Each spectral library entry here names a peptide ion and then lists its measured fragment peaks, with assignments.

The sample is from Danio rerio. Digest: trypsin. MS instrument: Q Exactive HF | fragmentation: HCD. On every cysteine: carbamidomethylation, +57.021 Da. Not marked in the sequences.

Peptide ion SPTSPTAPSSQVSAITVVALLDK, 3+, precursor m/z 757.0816
161.129[17]
201.124[12]
215.139[11]
243.134[13]
262.141[13] "y(2)"
274.212[16]
283.103[14]
301.115[12]
303.989[41]
373.174[15] "b(4)"
375.223[13] "y(3)"
382.173[12]
387.297[10]
400.184[21] "PSSQ internal"
412.147[11]
470.335[14]
488.307[23] "y(4)"
534.331[22]
551.258[14]
559.344[23] "y(5)"
570.780[24]
583.420[18]
605.297[15]
605.791[10]
624.296[25] "b(7)-H2O"
640.811[17]
642.309[70] "b(7)"
647.414[24]
658.414[39] "y(6)"
664.336[17]
698.444[12]
765.355[13]
779.367[46]
781.379[10]
797.418[13]
812.491[19]
826.405[16] "b(9)"
858.534[78] "y(8)"
861.414[10]
876.487[26]
878.438[98]
880.454[13]
891.459[11]
895.421[11] "b(10)-H2O"
927.523[46]
971.623[45] "y(9)"
972.612[18]
973.516[10]
974.489[19]
991.518[100]
1020.520[12]
1023.479[14] "b(11)-H2O"
1041.485[44] "b(11)"
1042.474[15]
1042.681[13]
1043.670[12]
1104.570[11]
1105.563[14]
1120.561[19]
1129.687[58] "y(11)"
1140.567[12] "b(12)"
1147.567[12]
1170.620[12]
1228.754[11] "y(12)"
Confidence in the match: very strong, 99%

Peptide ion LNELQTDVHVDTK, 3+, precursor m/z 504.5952
140.143[15]
147.113[20] "y(1)"
149.045[22]
156.964[10]
183.113[22]
204.079[44]
211.108[22] "b(2)-NH3"
213.034[17]
228.135[34] "b(2)"
235.116[13]
242.150[11]
244.094[31]
248.161[80] "y(2)"
256.130[10]
281.052[22]
299.061[53]
300.062[58]
301.061[28]
303.995[46]
312.159[11]
334.728[100]
340.152[14] "b(3)-NH3"
341.245[18]
344.981[20]
349.696[12] "y(6)++"
353.756[12]
357.179[24] "b(3)"
392.224[11]
416.039[14]
417.037[17]
418.998[12]
425.241[23]
462.262[14] "y(4)"
485.282[15]
513.254[30] "y(9)-NH3++"
585.378[30]
599.319[19] "y(5)"
691.370[19]
698.396[14] "y(6)"
778.336[15]
824.528[52]
914.464[32] "y(8)"
1042.535[14] "y(9)"
Confidence in the match: very strong, 99%